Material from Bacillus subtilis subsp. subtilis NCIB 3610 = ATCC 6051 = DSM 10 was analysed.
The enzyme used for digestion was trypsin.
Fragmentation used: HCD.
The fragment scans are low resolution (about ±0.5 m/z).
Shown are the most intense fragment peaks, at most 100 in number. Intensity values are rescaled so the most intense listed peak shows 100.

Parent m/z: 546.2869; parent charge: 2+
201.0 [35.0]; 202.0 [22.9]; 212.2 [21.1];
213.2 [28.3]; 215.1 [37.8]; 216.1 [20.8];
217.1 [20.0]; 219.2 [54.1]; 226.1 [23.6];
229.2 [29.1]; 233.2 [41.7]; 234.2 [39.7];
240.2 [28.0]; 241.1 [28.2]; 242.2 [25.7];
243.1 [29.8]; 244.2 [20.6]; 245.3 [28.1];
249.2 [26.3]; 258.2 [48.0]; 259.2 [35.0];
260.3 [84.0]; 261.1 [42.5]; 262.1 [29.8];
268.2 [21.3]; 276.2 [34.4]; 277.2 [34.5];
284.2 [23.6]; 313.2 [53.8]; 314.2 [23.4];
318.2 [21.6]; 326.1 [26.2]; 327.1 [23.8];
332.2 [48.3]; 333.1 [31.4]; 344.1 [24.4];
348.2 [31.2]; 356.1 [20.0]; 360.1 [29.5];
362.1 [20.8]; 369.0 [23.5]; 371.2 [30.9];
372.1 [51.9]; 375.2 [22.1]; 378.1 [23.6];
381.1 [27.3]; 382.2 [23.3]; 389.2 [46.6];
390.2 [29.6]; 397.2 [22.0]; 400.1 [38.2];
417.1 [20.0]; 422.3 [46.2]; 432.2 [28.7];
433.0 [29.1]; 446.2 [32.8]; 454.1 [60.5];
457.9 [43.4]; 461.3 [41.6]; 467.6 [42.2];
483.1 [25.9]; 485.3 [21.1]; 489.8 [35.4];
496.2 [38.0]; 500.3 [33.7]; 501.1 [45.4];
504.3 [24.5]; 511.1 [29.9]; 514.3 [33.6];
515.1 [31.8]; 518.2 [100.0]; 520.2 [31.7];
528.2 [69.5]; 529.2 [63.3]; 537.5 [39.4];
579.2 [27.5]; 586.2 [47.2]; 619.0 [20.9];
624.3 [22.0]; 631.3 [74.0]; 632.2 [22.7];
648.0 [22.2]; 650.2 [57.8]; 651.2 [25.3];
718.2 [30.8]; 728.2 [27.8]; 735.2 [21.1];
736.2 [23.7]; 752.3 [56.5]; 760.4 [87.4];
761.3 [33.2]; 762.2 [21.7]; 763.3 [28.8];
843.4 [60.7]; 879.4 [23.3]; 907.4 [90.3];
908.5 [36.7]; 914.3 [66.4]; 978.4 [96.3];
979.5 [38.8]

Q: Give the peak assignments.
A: 260.3 -> y2+, 389.2 -> y3+, 518.2 -> y4+, 631.3 -> y5+, 760.4 -> y6+, 907.4 -> y7+, 978.4 -> y8+, 489.8 -> y8++, 332.2 -> b3+, 461.3 -> b4+, 243.1 -> y2-NH3+, 537.5 -> precursor-H2O++, 632.2 -> y5+ 13C, 761.3 -> y6+ 13C, 908.5 -> y7+ 13C, 979.5 -> y8+ 13C

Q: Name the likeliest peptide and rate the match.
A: IAM[Oxidation]EIEELK
Estimated confidence: 0.99

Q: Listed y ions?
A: y2, y3, y4, y5, y6, y7 and y8.